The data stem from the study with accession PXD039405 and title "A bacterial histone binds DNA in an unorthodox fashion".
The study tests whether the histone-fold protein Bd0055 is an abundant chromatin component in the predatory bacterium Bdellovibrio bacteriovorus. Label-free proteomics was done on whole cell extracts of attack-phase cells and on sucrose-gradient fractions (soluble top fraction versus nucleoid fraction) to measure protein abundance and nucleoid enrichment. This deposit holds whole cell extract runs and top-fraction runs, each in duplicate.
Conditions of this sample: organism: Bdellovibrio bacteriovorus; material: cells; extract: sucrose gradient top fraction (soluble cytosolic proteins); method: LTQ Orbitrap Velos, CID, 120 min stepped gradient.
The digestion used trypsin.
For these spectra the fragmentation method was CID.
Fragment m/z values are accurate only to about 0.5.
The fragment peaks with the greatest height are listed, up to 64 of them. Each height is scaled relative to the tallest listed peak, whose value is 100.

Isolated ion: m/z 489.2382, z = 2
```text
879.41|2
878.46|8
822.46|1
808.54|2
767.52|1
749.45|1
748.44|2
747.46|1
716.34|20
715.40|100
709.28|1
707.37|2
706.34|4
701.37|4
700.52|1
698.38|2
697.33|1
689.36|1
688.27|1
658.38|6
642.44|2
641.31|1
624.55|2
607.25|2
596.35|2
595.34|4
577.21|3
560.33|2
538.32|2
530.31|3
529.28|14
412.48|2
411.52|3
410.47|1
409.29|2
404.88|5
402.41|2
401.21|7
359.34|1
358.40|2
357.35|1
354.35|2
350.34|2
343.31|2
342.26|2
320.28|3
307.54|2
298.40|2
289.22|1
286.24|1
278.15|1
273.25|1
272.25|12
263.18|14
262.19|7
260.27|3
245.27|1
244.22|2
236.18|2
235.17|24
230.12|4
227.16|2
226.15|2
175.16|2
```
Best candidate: VYGEQEPR (prob. 0.99)
Modifications: none
Formula: C42H64N12O15
Calculated monoisotopic mass: 976.4614 Da
Share of listed intensity explained: 72%
Bond coverage: 7 of 7
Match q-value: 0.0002
Source protein: Uncharacterized protein (Bd3023, Q6MIX2)
Position in protein: 325-332
Species: Bdellovibrio bacteriovorus
Observed mass: 976.462 Da
Order taken from the database: none
Marked peaks: 175.16 y1, 235.17 a2, 263.18 b2, 272.25 y2, 320.28 b3, 358.40 y6++, 401.21 y3, 402.41 y3 isotope, 529.28 y4, 530.31 y4 isotope, 577.21 b5, 658.38 y5, 698.38 y6-NH3, 706.34 b6, 707.37 b6 isotope, 715.40 y6, 716.34 y6 isotope, 878.46 y7, 879.41 y7 isotope